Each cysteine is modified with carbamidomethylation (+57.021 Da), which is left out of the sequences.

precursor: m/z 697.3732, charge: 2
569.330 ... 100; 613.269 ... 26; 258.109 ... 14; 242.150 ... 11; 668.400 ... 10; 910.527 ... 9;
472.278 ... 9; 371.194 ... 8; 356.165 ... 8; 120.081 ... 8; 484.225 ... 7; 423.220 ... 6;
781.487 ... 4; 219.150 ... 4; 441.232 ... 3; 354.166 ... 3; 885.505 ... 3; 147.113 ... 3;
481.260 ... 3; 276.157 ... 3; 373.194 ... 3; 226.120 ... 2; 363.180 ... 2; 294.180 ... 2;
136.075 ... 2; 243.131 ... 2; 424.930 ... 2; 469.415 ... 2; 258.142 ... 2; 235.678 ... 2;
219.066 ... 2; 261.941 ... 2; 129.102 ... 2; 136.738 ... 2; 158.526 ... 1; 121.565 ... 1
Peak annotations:
  569.33 y_5
  613.27 b_5
  258.11 int QE
  242.15 int LQ
  668.40 y_6
  910.53 y_8
  472.28 y_4
  371.19 int LQE
  356.17 b_3
  484.23 b_4
  781.49 y_7
  147.11 y_1
  276.16 y_2
  373.19 int MLQ
  294.18 int VPP
  258.14 y_2-H2O
  129.10 y_1-H2O
Proposed peptides: {"[Gln->pyro-Glu]-QMLQELVPPVEK": 0.99}
Modifications: cyclisation to pyroglutamate on the N-terminus
Monoisotopic mass: 1392.7323 Da
Mass error: -0.3 ppm
Bonds covered: 8 of 11

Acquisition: Organisms in this study: Spodoptera frugiperda and Trichoplusia ni. Sample details: strain: High Five; material: cells; extract: tryptic peptides, high pH reversed-phase prefractionated; method: MaxQuant Andromeda peak list, HCD FTMS. Peptides were produced with trypsin as the protease. Peaks come from MaxQuant's processed lists, in which most multiply charged fragments are given as 1+.